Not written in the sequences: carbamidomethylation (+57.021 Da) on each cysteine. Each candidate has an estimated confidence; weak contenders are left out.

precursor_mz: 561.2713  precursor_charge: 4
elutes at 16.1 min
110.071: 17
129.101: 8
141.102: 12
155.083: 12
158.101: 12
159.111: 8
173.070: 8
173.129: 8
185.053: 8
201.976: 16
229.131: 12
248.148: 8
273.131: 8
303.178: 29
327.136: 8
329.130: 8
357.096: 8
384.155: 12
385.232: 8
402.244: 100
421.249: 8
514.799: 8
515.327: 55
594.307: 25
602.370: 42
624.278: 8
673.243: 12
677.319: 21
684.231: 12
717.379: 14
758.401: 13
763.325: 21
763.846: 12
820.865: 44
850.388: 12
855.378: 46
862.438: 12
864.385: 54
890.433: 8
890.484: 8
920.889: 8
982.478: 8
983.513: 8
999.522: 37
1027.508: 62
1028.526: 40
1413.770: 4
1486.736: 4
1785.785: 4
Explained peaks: 402.244 y(3), 1027.508 b(10), 515.327 y(4), 864.385 b(17)++, 855.378 b(17)-H2O++, 820.865 b(16)++, 602.370 y(5), 303.178 y(2), 594.307 b(6), 677.319 b(13)++, 110.071 imm. H, 717.379 y(6), 155.083 b(2), 890.433 b(9)
Candidate: GPDRPAPQAHPNDGDDSLVQR (99%)
Elemental formula: C92H144N32O34; Monoisotopic mass: 2241.0523 Da; Error: +1.7 ppm; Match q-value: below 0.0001; Measured neutral mass: 2241.056 Da

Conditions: Sample: Cyprinus carpio. Conditions of this sample: material: skin mucus; treatment: Ichthyophthirius multifiliis exposure by cohabitation; time: 9 days post-exposure; group: exposed 9 days. Cleavage enzyme: trypsin. Mass spectrometer: TripleTOF 5600.